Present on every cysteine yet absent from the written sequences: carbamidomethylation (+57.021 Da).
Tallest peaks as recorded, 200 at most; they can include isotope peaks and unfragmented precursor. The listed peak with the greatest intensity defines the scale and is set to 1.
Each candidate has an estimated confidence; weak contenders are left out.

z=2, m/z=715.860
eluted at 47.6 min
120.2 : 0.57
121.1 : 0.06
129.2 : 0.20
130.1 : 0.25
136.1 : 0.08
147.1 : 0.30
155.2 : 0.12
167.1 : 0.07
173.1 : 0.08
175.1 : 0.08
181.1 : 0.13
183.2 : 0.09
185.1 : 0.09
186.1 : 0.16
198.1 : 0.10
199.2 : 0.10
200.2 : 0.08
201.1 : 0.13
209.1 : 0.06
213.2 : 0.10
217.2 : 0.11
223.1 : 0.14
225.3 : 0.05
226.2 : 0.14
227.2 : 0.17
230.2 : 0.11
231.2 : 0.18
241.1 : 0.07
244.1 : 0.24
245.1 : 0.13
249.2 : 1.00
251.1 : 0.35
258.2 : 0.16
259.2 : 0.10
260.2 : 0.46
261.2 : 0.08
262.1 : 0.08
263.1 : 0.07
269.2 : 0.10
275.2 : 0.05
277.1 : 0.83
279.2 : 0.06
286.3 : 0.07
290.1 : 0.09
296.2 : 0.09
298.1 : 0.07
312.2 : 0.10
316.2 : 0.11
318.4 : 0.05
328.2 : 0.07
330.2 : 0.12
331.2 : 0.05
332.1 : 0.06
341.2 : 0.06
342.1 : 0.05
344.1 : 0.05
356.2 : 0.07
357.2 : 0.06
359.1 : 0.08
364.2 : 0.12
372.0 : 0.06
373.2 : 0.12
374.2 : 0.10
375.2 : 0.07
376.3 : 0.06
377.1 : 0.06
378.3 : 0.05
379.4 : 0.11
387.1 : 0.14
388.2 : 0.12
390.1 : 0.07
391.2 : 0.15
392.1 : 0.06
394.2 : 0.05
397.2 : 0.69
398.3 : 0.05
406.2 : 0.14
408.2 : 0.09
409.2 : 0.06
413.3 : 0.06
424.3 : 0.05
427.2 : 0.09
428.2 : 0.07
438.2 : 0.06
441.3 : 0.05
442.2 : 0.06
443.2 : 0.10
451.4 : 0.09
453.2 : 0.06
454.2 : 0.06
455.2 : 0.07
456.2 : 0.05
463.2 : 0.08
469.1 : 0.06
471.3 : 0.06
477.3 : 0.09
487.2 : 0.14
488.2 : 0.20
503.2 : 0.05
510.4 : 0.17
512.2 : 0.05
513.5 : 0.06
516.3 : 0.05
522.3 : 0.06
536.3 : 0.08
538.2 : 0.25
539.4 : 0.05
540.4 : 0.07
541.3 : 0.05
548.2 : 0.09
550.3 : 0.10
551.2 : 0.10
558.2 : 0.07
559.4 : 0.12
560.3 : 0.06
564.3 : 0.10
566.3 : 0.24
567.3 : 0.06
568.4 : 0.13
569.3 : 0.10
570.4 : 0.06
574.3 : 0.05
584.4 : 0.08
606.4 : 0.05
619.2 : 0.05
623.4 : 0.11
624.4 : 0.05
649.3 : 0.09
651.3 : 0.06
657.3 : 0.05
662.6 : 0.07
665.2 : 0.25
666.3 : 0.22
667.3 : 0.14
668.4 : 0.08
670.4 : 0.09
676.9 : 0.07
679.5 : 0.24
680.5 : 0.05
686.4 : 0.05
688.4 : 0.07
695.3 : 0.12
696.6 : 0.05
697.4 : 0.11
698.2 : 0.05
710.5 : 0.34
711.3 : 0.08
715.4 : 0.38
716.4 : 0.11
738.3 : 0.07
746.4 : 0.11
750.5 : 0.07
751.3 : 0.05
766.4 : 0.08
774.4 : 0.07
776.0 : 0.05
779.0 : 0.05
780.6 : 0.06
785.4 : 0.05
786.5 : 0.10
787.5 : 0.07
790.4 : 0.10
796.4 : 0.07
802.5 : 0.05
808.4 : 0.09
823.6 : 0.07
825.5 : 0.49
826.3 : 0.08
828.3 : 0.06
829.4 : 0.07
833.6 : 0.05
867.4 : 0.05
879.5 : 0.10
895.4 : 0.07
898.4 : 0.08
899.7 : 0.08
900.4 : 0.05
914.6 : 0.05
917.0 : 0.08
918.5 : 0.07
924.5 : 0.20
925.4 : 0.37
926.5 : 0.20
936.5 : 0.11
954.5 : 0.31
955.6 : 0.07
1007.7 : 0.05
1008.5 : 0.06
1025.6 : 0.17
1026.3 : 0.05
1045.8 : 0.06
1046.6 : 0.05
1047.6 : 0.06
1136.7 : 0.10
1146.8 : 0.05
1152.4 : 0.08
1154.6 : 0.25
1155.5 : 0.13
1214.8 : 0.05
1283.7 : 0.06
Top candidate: FEEAEN[+0.9840]SLLHLK - 0.98
Calculated monoisotopic mass: 1429.7089 Da
Matched intensity: 26%
Bonds covered: 10 of 11
Protein: Serum paraoxonase/arylesterase 2 (PON2, Q15165)
Position in protein: 145-156
Observed mass: 1429.705 Da
Stretches of unproven order: F1-E2
Annotated peaks: y1+ = 147.1, y2+ = 260.2, y3+ = 397.2, y4+ = 510.4, y5+ = 623.4, y6+ = 710.5, y7+ = 825.5, y8+ = 954.5, y9+ = 1025.6, y10+ = 1154.6, b2+ = 277.1, b3+ = 406.2, b4+ = 477.3, y8-H2O+ = 936.5, y9-NH3+ = 1008.5, a2+ = 249.2, y7-NH3+ or b7+ = 808.4, y3+ M+1 = 398.3, y5+ M+1 = 624.4, y6+ M+1 = 711.3, y7+ M+1 = 826.3, y8+ M+1 = 955.6, y10+ M+1 = 1155.5

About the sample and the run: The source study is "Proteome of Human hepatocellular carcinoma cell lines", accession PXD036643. Species: Homo sapiens. The proteins were cleaved with trypsin. Instrument and fragmentation method: Q Exactive HF, HCD. Expect fragment mass errors of up to 0.5 m/z.